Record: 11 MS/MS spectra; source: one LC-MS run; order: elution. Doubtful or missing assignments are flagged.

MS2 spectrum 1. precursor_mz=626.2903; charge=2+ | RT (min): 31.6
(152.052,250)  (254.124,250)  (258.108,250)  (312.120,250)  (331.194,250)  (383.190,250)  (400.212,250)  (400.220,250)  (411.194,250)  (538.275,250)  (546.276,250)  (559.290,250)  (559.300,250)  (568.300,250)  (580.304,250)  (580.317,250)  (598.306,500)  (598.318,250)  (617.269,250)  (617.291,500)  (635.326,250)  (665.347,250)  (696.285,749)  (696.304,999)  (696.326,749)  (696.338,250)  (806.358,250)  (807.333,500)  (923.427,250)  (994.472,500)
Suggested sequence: QEAVQPTS[Phospho]PSK (highly likely); QEAVQPTSPS[Phospho]K (less likely)
The doubt is over which residue is modified.
Formula: C49H83N14O22P; Monoisotopic mass: 1250.5544 Da; Bond coverage: 4 of 10; Protein: Pyruvate kinase (CHLRE_05g234700v5, A0A2K3DST4); Protein positions: 57-67; Precursor neutral mass: 1250.566 Da
Fragment assignments for the first candidate:
(152.052,250) [?]  (254.124,250) [?]  (258.108,250) [b2]  (312.120,250) [b3-NH3]  (331.194,250) [y3]  (383.190,250) [?]  (400.212,250) [?]  (400.220,250) [y4-H3PO4]  (411.194,250) [b4-NH3]  (538.275,250) [?]  (546.276,250) [?]  (559.290,250) [?]  (559.300,250) [?]  (568.300,250) [?]  (580.304,250) [?]  (580.317,250) [?]  (598.306,500) [?]  (598.318,250) [y6-H3PO4]  (617.269,250) [precursor-H2O^2+]  (617.291,500) [?]  (635.326,250) [b6-H2O]  (665.347,250) [?]  (696.285,749) [?]  (696.304,999) [y6]  (696.326,749) [?]  (696.338,250) [?]  (806.358,250) [y7-H2O]  (807.333,500) [y7-NH3]  (923.427,250) [y8]  (994.472,500) [y9]

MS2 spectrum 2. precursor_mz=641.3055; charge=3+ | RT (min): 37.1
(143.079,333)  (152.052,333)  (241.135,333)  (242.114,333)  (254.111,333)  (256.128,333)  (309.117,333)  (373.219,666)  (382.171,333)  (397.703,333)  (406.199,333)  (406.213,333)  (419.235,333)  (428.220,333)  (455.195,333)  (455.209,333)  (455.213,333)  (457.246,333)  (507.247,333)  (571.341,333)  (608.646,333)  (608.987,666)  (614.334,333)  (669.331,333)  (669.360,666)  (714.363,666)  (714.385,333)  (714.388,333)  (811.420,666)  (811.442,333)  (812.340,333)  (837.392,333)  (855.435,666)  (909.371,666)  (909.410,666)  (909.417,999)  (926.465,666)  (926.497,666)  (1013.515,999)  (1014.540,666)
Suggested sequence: AGTARPDVSASPGSQS[Phospho]PTR (more likely than not); AGTARPDVSASPGS[Phospho]QSPTR (less likely)
The doubt is over which residue is modified.
Protein: DNA-directed RNA polymerase III subunit RPC3 (CHLRE_16g673900v5, A0A2K3CVJ2); Protein positions: 328-346; Precursor neutral mass: 1920.895 Da
Fragment assignments for the first candidate:
(143.079,333) [?]  (152.052,333) [?]  (241.135,333) [?]  (242.114,333) [internal-SPG]  (254.111,333) [?]  (256.128,333) [internal-ASP]  (309.117,333) [?]  (373.219,666) [y3]  (382.171,333) [?]  (397.703,333) [?]  (406.199,333) [?]  (406.213,333) [y8-H3PO4^2+]  (419.235,333) [?]  (428.220,333) [b9^2+]  (455.195,333) [y8^2+]  (455.209,333) [?]  (455.213,333) [?]  (457.246,333) [b5]  (507.247,333) [b11^2+]  (571.341,333) [?]  (608.646,333) [precursor-H3PO4^3+]  (608.987,666) [?]  (614.334,333) [?]  (669.331,333) [b7]  (669.360,666) [?]  (714.363,666) [y7-H3PO4]  (714.385,333) [?]  (714.388,333) [?]  (811.420,666) [y8-H3PO4]  (811.442,333) [?]  (812.340,333) [y7]  (837.392,333) [?]  (855.435,666) [b9]  (909.371,666) [y8]  (909.410,666) [?]  (909.417,999) [?]  (926.465,666) [b10]  (926.497,666) [?]  (1013.515,999) [b11]  (1014.540,666) [?]

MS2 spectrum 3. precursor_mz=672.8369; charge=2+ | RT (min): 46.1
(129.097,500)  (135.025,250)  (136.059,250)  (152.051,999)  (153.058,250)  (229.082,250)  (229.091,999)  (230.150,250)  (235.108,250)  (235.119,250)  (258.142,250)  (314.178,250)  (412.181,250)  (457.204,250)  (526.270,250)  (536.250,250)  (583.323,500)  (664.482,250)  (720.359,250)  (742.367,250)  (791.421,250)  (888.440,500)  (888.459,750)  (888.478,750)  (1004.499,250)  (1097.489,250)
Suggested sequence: GGNIDPHATFSTK (highly likely)
Formula: C58H89N17O20; Monoisotopic mass: 1343.6470 Da; Bond coverage: 3 of 12; Protein: Srp40 C-terminal domain-containing protein (CHLRE_01g055400v5, A0A2K3E8B7); Protein positions: 342-354; Precursor neutral mass: 1343.659 Da
Fragment assignments:
(129.097,500) [?]  (135.025,250) [?]  (136.059,250) [?]  (152.051,999) [?]  (153.058,250) [?]  (229.082,250) [?]  (229.091,999) [b3]  (230.150,250) [y2-H2O]  (235.108,250) [?]  (235.119,250) [?]  (258.142,250) [?]  (314.178,250) [?]  (412.181,250) [?]  (457.204,250) [b5]  (526.270,250) [?]  (536.250,250) [b6-H2O]  (583.323,500) [?]  (664.482,250) [?]  (720.359,250) [?]  (742.367,250) [?]  (791.421,250) [?]  (888.440,500) [?]  (888.459,750) [y8]  (888.478,750) [?]  (1004.499,250) [?]  (1097.489,250) [b11]

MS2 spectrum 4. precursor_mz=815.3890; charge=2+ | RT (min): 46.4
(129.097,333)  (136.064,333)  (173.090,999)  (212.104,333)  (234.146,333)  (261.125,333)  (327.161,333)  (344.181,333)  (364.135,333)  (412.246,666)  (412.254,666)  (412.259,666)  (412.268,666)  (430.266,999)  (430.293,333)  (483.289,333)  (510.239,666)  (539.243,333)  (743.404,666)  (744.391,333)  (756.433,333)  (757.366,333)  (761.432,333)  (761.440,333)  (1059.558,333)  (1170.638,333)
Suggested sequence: TATAQTTNPYAPVS[Phospho]K (about even); TATAQT[Phospho]TNPYAPVSK (less likely); TATAQTT[Phospho]NPYAPVSK (less likely)
The doubt is over which residue is modified.
Protein: Uncharacterized protein (CHLRE_17g705000v5, A8IPQ9); Protein positions: 136-150; Precursor neutral mass: 1628.763 Da
Fragment assignments for the first candidate:
(129.097,333) [?]  (136.064,333) [?]  (173.090,999) [b2]  (212.104,333) [?]  (234.146,333) [?]  (261.125,333) [?]  (327.161,333) [b4-H2O]  (344.181,333) [?]  (364.135,333) [?]  (412.246,666) [?]  (412.254,666) [y4-H3PO4]  (412.259,666) [?]  (412.268,666) [?]  (430.266,999) [?]  (430.293,333) [?]  (483.289,333) [y5-H3PO4]  (510.239,666) [y4]  (539.243,333) [?]  (743.404,666) [y7-H3PO4]  (744.391,333) [?]  (756.433,333) [?]  (757.366,333) [?]  (761.432,333) [?]  (761.440,333) [?]  (1059.558,333) [y10-H3PO4]  (1170.638,333) [?]

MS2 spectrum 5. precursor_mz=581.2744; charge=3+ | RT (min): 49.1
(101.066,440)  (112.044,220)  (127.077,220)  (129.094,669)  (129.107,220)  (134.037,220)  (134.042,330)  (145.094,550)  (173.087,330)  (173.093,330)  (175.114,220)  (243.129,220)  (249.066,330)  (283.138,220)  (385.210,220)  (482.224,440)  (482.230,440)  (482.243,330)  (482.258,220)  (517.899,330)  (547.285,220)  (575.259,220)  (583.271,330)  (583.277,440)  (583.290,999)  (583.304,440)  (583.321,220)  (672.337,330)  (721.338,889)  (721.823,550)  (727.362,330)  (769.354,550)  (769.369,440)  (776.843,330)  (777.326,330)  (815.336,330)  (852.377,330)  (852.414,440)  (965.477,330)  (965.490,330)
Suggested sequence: ATQSYKLT[Phospho]GETGSYR (almost certain)
Formula: C71H113N20O29P; Monoisotopic mass: 1740.7720 Da; Bond coverage: 4 of 14; Protein: Protein kinase domain-containing protein (CHLRE_12g507750v5, A0A2K3D2U5); Protein positions: 418-432; Precursor neutral mass: 1740.801 Da
Fragment assignments:
(101.066,440) [?]  (112.044,220) [?]  (127.077,220) [?]  (129.094,669) [?]  (129.107,220) [?]  (134.037,220) [?]  (134.042,330) [?]  (145.094,550) [a2]  (173.087,330) [?]  (173.093,330) [b2]  (175.114,220) [?]  (243.129,220) [?]  (249.066,330) [?]  (283.138,220) [b3-H2O]  (385.210,220) [?]  (482.224,440) [?]  (482.230,440) [y4]  (482.243,330) [?]  (482.258,220) [?]  (517.899,330) [?]  (547.285,220) [y10-H3PO4^2+]  (575.259,220) [precursor-H2O^3+]  (583.271,330) [?]  (583.277,440) [?]  (583.290,999) [y5]  (583.304,440) [?]  (583.321,220) [?]  (672.337,330) [y12-H3PO4^2+]  (721.338,889) [?]  (721.823,550) [?]  (727.362,330) [?]  (769.354,550) [y7]  (769.369,440) [?]  (776.843,330) [y13-NH3^2+]  (777.326,330) [?]  (815.336,330) [?]  (852.377,330) [y8-H3PO4]  (852.414,440) [?]  (965.477,330) [y9-H3PO4]  (965.490,330) [?]

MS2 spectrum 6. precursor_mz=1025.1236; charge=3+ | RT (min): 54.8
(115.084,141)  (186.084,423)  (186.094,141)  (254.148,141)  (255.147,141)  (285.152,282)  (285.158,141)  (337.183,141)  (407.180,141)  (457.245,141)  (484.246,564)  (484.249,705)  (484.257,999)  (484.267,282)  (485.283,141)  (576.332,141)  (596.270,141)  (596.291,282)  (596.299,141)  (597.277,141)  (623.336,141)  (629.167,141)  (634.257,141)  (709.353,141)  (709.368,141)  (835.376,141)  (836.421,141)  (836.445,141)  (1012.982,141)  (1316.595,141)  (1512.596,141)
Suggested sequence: GQVATPAAGT[Phospho]PAVGGTPQPGSEEGS[Phospho]PQPPDR (less likely); GQVATPAAGTPAVGGT[Phospho]PQPGSEEGS[Phospho]PQPPDR (less likely); GQVATPAAGTPAVGGTPQPGS[Phospho]EEGS[Phospho]PQPPDR (less likely); GQVAT[Phospho]PAAGTPAVGGTPQPGSEEGS[Phospho]PQPPDR (less likely)
The doubt is over which residue is modified.
Precursor neutral mass: 3072.349 Da
Fragment assignments for the first candidate:
(115.084,141) [?]  (186.084,423) [?]  (186.094,141) [?]  (254.148,141) [?]  (255.147,141) [?]  (285.152,282) [?]  (285.158,141) [b3]  (337.183,141) [?]  (407.180,141) [?]  (457.245,141) [b5]  (484.246,564) [?]  (484.249,705) [y4]  (484.257,999) [?]  (484.267,282) [?]  (485.283,141) [?]  (576.332,141) [?]  (596.270,141) [internal-PQPGSE]  (596.291,282) [?]  (596.299,141) [?]  (597.277,141) [?]  (623.336,141) [?]  (629.167,141) [?]  (634.257,141) [?]  (709.353,141) [?]  (709.368,141) [y6]  (835.376,141) [?]  (836.421,141) [b10-H3PO4]  (836.445,141) [?]  (1012.982,141) [?]  (1316.595,141) [?]  (1512.596,141) [?]

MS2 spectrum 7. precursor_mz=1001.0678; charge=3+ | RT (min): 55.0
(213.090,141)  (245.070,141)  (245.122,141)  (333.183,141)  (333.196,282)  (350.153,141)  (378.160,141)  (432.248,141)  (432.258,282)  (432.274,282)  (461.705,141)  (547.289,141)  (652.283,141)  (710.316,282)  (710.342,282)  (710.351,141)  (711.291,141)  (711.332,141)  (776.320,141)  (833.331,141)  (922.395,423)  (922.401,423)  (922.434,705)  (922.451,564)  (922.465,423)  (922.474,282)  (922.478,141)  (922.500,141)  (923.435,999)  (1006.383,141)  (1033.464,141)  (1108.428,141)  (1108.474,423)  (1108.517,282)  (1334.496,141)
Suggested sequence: AAGGEEHTGIT[Phospho]DDEADDEGEPDYDVASR (more likely than not); AAGGEEHT[Phospho]GITDDEADDEGEPDYDVASR (less likely)
The doubt is over which residue is modified.
Protein: Uncharacterized protein (CHLRE_06g258900v5, A0A2K3DML0); Protein positions: 54-81; Precursor neutral mass: 3000.182 Da
Fragment assignments for the first candidate:
(213.090,141) [?]  (245.070,141) [?]  (245.122,141) [y2-NH3]  (333.183,141) [y3]  (333.196,282) [?]  (350.153,141) [?]  (378.160,141) [?]  (432.248,141) [?]  (432.258,282) [y4]  (432.274,282) [?]  (461.705,141) [?]  (547.289,141) [y5]  (652.283,141) [b7]  (710.316,282) [?]  (710.342,282) [?]  (710.351,141) [y6]  (711.291,141) [?]  (711.332,141) [?]  (776.320,141) [b16-H3PO4^2+]  (833.331,141) [?]  (922.395,423) [?]  (922.401,423) [?]  (922.434,705) [y8]  (922.451,564) [?]  (922.465,423) [?]  (922.474,282) [?]  (922.478,141) [?]  (922.500,141) [?]  (923.435,999) [b10]  (1006.383,141) [?]  (1033.464,141) [y9-H2O]  (1108.428,141) [?]  (1108.474,423) [y10]  (1108.517,282) [?]  (1334.496,141) [b13]

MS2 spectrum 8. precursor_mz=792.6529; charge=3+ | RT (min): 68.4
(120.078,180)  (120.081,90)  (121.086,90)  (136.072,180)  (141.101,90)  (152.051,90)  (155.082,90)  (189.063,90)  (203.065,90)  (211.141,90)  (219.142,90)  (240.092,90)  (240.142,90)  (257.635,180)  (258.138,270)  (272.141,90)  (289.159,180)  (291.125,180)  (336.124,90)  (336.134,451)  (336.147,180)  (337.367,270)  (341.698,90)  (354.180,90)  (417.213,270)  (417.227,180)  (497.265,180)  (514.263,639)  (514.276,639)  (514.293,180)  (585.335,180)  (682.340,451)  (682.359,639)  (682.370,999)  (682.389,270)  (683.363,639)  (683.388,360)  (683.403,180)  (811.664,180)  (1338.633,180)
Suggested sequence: GMFVYGDPGDS[Phospho]DDEEPAPGAGGR (about even); GMFVY[Phospho]GDPGDSDDEEPAPGAGGR (less likely)
The doubt is over which residue is modified.
Precursor neutral mass: 2374.937 Da
Fragment assignments for the first candidate:
(120.078,180) [?]  (120.081,90) [F immonium]  (121.086,90) [?]  (136.072,180) [Y immonium]  (141.101,90) [?]  (152.051,90) [?]  (155.082,90) [?]  (189.063,90) [?]  (203.065,90) [?]  (211.141,90) [?]  (219.142,90) [?]  (240.092,90) [?]  (240.142,90) [?]  (257.635,180) [y6^2+]  (258.138,270) [?]  (272.141,90) [y3-NH3]  (289.159,180) [y3]  (291.125,180) [?]  (336.124,90) [?]  (336.134,451) [b3]  (336.147,180) [?]  (337.367,270) [?]  (341.698,90) [?]  (354.180,90) [?]  (417.213,270) [?]  (417.227,180) [y5]  (497.265,180) [?]  (514.263,639) [?]  (514.276,639) [y6]  (514.293,180) [?]  (585.335,180) [?]  (682.340,451) [?]  (682.359,639) [y8]  (682.370,999) [?]  (682.389,270) [?]  (683.363,639) [?]  (683.388,360) [?]  (683.403,180) [?]  (811.664,180) [?]  (1338.633,180) [?]

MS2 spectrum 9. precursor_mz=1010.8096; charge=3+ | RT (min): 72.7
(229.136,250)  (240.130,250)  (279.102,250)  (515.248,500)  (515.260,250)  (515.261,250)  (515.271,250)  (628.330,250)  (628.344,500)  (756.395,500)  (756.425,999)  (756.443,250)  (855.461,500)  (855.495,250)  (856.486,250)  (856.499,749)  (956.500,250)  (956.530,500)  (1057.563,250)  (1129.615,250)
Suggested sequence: VGSDGSAELKEDDGIDY[Phospho]AATTVQLPGGER (less likely); VGSDGS[Phospho]AELKEDDGIDYAATTVQLPGGER (less likely); VGS[Phospho]DGSAELKEDDGIDYAATTVQLPGGER (less likely)
The doubt is over which residue is modified.
Precursor neutral mass: 3029.407 Da
Fragment assignments for the first candidate:
(229.136,250) [?]  (240.130,250) [?]  (279.102,250) [?]  (515.248,500) [?]  (515.260,250) [y5]  (515.261,250) [?]  (515.271,250) [?]  (628.330,250) [?]  (628.344,500) [y6]  (756.395,500) [y7]  (756.425,999) [?]  (756.443,250) [?]  (855.461,500) [y8]  (855.495,250) [?]  (856.486,250) [?]  (856.499,749) [?]  (956.500,250) [?]  (956.530,500) [y9]  (1057.563,250) [y10]  (1129.615,250) [?]

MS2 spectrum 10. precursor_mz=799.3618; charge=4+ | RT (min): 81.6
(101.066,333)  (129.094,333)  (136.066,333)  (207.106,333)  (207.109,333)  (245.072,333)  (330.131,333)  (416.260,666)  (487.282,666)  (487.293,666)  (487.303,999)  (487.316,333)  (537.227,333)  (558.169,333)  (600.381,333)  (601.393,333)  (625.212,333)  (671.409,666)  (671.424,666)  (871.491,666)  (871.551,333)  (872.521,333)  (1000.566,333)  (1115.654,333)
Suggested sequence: AYYGADEEEAS[Phospho]DEEDAKQLEAEALALQR (less likely); AY[Phospho]YGADEEEASDEEDAKQLEAEALALQR (less likely); AYY[Phospho]GADEEEASDEEDAKQLEAEALALQR (less likely)
The doubt is over which residue is modified.
Precursor neutral mass: 3193.418 Da
Fragment assignments for the first candidate:
(101.066,333) [?]  (129.094,333) [?]  (136.066,333) [?]  (207.106,333) [?]  (207.109,333) [a2]  (245.072,333) [?]  (330.131,333) [internal-EEA]  (416.260,666) [y3]  (487.282,666) [?]  (487.293,666) [?]  (487.303,999) [y4]  (487.316,333) [?]  (537.227,333) [?]  (558.169,333) [?]  (600.381,333) [y5]  (601.393,333) [?]  (625.212,333) [?]  (671.409,666) [?]  (671.424,666) [y6]  (871.491,666) [y8]  (871.551,333) [?]  (872.521,333) [?]  (1000.566,333) [?]  (1115.654,333) [?]

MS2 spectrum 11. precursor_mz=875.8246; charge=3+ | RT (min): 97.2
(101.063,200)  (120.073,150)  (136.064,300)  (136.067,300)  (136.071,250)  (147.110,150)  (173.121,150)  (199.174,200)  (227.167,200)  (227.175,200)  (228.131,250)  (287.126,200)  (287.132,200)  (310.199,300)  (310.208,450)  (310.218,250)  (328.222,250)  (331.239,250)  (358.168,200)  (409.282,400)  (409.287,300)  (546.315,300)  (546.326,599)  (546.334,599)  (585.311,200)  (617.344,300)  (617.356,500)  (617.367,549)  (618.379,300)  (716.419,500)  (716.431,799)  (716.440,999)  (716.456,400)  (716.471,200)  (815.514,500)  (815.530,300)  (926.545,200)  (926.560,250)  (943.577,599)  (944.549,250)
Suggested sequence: LLTVFTTAAYQSADTVQVVASQALK (highly likely)
Formula: C118H193N29O38; Monoisotopic mass: 2624.4061 Da; Bond coverage: 7 of 24; Precursor neutral mass: 2624.452 Da
Fragment assignments:
(101.063,200) [?]  (120.073,150) [?]  (136.064,300) [?]  (136.067,300) [?]  (136.071,250) [?]  (147.110,150) [?]  (173.121,150) [?]  (199.174,200) [?]  (227.167,200) [?]  (227.175,200) [b2]  (228.131,250) [?]  (287.126,200) [?]  (287.132,200) [?]  (310.199,300) [?]  (310.208,450) [b3-H2O]  (310.218,250) [?]  (328.222,250) [b3]  (331.239,250) [y3]  (358.168,200) [?]  (409.282,400) [b4-H2O]  (409.287,300) [?]  (546.315,300) [?]  (546.326,599) [y5]  (546.334,599) [?]  (585.311,200) [?]  (617.344,300) [?]  (617.356,500) [?]  (617.367,549) [y6]  (618.379,300) [?]  (716.419,500) [?]  (716.431,799) [y7]  (716.440,999) [?]  (716.456,400) [?]  (716.471,200) [?]  (815.514,500) [y8]  (815.530,300) [?]  (926.545,200) [y9-NH3]  (926.560,250) [?]  (943.577,599) [?]  (944.549,250) [?]

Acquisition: The biological material was derived from Chlamydomonas reinhardtii. Proteins were subjected to digestion with trypsin. Recorded on TripleTOF 5600.